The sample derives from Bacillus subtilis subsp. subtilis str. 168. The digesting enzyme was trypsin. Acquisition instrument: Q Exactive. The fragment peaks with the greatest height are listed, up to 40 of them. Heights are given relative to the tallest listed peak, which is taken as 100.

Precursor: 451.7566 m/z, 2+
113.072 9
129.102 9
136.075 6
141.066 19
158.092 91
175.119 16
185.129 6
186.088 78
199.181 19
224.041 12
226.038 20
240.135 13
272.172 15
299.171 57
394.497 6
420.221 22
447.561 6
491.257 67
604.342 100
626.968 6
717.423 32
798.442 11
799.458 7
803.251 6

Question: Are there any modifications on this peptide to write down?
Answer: No reportable modification.

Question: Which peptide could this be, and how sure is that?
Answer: NAIIATGSR
Confidence in the match: high

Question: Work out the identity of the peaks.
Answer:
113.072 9 unknown
129.102 9 unknown
136.075 6 unknown
141.066 19 unknown
158.092 91 a2
175.119 16 y1
185.129 6 int. AI
186.088 78 b2
199.181 19 unknown
224.041 12 unknown
226.038 20 unknown
240.135 13 unknown
272.172 15 unknown
299.171 57 b3
394.497 6 unknown
420.221 22 y4
447.561 6 unknown
491.257 67 y5
604.342 100 y6
626.968 6 unknown
717.423 32 y7
798.442 11 unknown
799.458 7 unknown
803.251 6 unknown

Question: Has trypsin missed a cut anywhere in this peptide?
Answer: It has none.